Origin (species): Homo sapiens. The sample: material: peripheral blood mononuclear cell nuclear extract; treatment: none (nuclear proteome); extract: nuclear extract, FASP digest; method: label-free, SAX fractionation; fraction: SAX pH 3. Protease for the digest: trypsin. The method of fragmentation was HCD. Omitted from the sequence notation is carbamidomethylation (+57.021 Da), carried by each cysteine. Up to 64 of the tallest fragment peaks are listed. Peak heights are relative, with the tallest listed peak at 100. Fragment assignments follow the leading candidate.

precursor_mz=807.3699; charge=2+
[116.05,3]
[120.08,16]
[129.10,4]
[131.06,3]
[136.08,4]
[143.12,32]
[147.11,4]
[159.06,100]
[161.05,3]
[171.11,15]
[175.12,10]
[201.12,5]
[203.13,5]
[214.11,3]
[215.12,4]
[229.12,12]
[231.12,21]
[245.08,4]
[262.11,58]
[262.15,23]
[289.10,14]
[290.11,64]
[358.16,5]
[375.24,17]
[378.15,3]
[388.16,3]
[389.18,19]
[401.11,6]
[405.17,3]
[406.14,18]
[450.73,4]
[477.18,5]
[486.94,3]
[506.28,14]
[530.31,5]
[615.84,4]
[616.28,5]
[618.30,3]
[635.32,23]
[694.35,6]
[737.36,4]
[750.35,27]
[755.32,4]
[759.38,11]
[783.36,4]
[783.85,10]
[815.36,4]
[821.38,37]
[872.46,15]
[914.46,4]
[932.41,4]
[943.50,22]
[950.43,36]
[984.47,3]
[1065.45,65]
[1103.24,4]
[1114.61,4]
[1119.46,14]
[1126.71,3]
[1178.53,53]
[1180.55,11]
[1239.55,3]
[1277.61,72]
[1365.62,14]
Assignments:
| m/z | ion |
|---|---|
| 175.12 | y1+ |
| 262.15 | y2+ |
| 375.24 | y3+ |
| 506.28 | y4+ |
| 635.32 | y5+ |
| 750.35 | y6+ |
| 821.38 | y7+ |
| 950.43 | y8+ |
| 1065.45 | y9+ |
| 1178.53 | y10+ |
| 1277.61 | y11+ |
| 618.30 | y5-NH3+ |
| 932.41 | y8-H2O+ |
| 201.12 | LS internal |
| 229.12 | LD internal |
| 245.08 | DE internal |
| 358.16 | LDE internal |
| 120.08 | Imm-F |
Call: (+42.01)-M(+15.99)FVLDEADEMLSR
Certainty: 0.90
Monoisotopic mass: 1612.7113 Da; Mass error: +8.6 ppm; Share of listed intensity explained: 43%; Cleavages seen: 11 of 12